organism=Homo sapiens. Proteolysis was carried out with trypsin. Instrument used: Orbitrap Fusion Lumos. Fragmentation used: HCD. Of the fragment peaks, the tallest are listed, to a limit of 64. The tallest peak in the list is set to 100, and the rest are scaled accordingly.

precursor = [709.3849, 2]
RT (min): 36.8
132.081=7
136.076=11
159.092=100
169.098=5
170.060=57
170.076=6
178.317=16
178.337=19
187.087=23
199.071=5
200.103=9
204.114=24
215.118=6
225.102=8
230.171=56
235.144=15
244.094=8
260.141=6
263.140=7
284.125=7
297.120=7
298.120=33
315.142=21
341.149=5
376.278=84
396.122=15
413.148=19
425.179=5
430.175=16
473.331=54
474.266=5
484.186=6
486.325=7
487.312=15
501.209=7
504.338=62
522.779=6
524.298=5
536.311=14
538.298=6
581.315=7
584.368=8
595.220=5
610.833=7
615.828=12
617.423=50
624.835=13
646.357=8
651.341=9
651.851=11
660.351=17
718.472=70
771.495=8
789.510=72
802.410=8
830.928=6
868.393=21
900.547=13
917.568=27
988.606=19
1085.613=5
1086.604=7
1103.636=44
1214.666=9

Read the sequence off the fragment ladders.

The precursor has m/z 709.3849 and charge 2+, which gives a neutral mass of 1416.755 Da.

We read the y series from the C-terminus, starting from water plus a proton (19.018):
y1 376.278: +357.260 = K(+229.16)
y2 504.338: +128.060 = Q
y3 617.423: +113.085 = L/I
y4 718.472: +101.049 = T
y5 789.510: +71.038 = A
y6 917.568: +128.058 = Q
y7 988.606: +71.038 = A
y8 1103.636: +115.030 = D
Last y ion to MH+: 314.13 = perhaps Q + W (order unknown)

b ions, from the N-terminus, starting at a proton (1.007):
b(n) 430.175: +429.168 = an unresolved gap
b(n) 501.209: +71.034 = A

These singly charged ions give only part of the sequence: <gap 314.13>DAQATLQK(tmt). Leu and Ile weigh the same, so both are written L.

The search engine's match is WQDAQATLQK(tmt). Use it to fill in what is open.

314.13: WQ, 314.138 by calculation
Peptide mass: 1416.756 Da (calculated).

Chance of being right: 99%
Ions assigned:
immonium W 159.092
int. AQ 200.103
cleaved tag 230.171
int. QD 244.094
b2-NH3+ 298.120
y1+ 376.278
b3-NH3+ 413.148
b3+ 430.175
b4-NH3+ 484.186
y2-H2O+ 486.325
y2-NH3+ 487.312
b4+ 501.209
y2+ 504.338
y3+ 617.423
y4+ 718.472
y5-H2O+ 771.495
y5+ 789.510
y6-NH3+ 900.547
y6+ 917.568
y7+ 988.606
y8-H2O+ 1085.613
y8-NH3+ 1086.604
y8+ 1103.636
y9-NH3+ 1214.666